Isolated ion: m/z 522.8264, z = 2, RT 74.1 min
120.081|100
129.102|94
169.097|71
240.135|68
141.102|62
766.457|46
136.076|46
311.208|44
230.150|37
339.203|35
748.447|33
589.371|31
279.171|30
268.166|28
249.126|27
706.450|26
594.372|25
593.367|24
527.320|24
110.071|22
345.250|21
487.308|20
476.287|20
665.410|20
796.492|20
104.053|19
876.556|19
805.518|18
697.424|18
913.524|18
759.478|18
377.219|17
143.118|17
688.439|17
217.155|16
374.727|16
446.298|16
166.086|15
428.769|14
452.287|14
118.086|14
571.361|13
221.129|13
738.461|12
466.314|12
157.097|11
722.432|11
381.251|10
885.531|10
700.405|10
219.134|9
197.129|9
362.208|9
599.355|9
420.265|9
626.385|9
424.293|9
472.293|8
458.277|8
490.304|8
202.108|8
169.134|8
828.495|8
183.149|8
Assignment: APAVIFTKVV
Reliability: 0.99
Precursor error: +0.3 ppm
Share of listed intensity explained: 50%
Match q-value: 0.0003
Source protein: Intermembrane lipid transfer protein VPS13B (VPS13B, Q7Z7G8)
Protein's organism: Homo sapiens
Measured neutral mass: 1043.638 Da
Annotation: 118.086 (y1 +V), 217.155 (y2 +V), 345.250 (y3 +K), 446.298 (y4 +T), 593.367 (y5 +F), 706.450 (y6 +I), 805.518 (y7 +V), 876.556 (y8 +A), 487.308 (y9^2 +P), 169.097 (b2 +AP), 240.135 (b3 +A), 339.203 (b4 +V), 452.287 (b5 +I), 599.355 (b6 +F), 700.405 (b7 +T), 828.495 (b8 +K), 688.439 (y6-H2O), 141.102 (a2), 311.208 (a4), 424.293 (a5), 571.361 (a6), 268.166 (internal PAV), 362.208 (internal IFT), 377.219 (internal FTK), 381.251 (internal PAVI), 476.287 (internal FTKV), 490.304 (internal IFTK), 120.081 (Imm-F)

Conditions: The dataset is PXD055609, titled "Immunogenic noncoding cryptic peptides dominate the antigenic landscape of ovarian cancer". Sample organism: Homo sapiens. Experimental condition: clinical group: metastatic ovarian cancer; extract: HLA class I immunopeptidome. The peptides under study were measured in the absence of a protease digestion step. Instrument: Orbitrap Eclipse, HCD.